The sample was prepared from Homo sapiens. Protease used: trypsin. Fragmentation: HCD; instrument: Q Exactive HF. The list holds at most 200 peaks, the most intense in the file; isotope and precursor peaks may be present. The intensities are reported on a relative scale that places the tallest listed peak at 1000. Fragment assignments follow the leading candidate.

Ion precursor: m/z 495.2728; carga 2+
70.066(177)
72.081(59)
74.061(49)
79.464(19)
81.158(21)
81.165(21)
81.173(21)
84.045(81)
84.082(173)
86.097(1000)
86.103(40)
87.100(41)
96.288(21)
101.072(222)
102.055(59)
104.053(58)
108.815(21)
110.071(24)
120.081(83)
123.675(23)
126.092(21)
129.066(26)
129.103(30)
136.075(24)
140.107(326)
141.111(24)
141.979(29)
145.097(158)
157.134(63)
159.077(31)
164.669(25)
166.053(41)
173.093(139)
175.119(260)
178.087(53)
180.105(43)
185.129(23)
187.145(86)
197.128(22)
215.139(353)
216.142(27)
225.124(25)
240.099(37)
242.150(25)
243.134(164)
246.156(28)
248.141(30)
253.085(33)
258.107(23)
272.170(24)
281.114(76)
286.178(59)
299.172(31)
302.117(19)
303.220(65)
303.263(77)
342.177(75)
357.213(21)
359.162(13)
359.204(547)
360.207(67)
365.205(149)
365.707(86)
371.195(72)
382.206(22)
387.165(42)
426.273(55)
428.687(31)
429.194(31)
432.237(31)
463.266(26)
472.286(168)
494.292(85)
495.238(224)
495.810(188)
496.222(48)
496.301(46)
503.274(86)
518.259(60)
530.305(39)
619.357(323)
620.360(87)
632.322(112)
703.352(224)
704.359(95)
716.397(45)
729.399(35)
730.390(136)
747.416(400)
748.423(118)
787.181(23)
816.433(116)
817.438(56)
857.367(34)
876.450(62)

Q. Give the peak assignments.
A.
70.066: imm P
84.045: imm E-H2O
86.097: imm L/I
87.100: imm L/I M+1
101.072: imm Q
102.055: imm E
120.081: imm F
175.119: y1
215.139: a2
216.142: a2 M+1
225.124: b2-H2O
240.099: int. EQ-H2O
243.134: b2
258.107: int. EQ
342.177: y3-NH3
359.204: y3
360.207: y3 M+1
365.205: y6-H2O(2+)
365.707: y6-H2O(2+) M+1
371.195: b3
472.286: y4
518.259: b4
619.357: y5
620.360: y5 M+1
729.399: y6-H2O
730.390: y6-NH3
747.416: y6
748.423: y6 M+1
876.450: y7

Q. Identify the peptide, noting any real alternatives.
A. LEQFIPSR
Confidence: confident

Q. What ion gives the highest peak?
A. Ion imm L/I is the peak at m/z 86.097: the immonium ion of leucine or isoleucine.

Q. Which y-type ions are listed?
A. y1, y3, y4, y5, y6 and y7.

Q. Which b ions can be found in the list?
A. b2, b3 and b4.